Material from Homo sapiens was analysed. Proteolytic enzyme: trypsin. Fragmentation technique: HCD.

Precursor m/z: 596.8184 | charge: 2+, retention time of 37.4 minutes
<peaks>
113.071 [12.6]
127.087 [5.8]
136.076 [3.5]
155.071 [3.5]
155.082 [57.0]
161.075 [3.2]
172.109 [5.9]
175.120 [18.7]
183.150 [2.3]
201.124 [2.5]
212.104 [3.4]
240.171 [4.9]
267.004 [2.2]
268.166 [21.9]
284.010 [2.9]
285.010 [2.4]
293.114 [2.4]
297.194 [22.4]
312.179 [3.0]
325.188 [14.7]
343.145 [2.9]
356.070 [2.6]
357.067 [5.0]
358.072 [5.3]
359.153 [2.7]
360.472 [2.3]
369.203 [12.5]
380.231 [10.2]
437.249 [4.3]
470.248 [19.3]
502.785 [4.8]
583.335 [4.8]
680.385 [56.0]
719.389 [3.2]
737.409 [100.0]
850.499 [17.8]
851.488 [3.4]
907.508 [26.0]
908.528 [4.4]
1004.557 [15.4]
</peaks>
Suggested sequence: GMPGLGPITGHR
Estimated confidence: firm, 99%
Mods: none | Chemical formula: C51H85N17O14S | Theoretical neutral mass: 1191.6183 Da | Mass error: +3.3 ppm | Observed mass: 1191.622 Da
Marked peaks: 175.120 y1; 312.179 y2; 369.203 y3; 470.248 y4; 583.335 y5; 680.385 y6; 737.409 y7; 850.499 y8; 907.508 y9; 1004.557 y10; 502.785 y10^2; 343.145 b4; 719.389 y7-H2O; 161.075 a2; 127.087 internal PG-CO; 155.082 internal PG; 268.166 internal PGL; 325.188 internal PGLG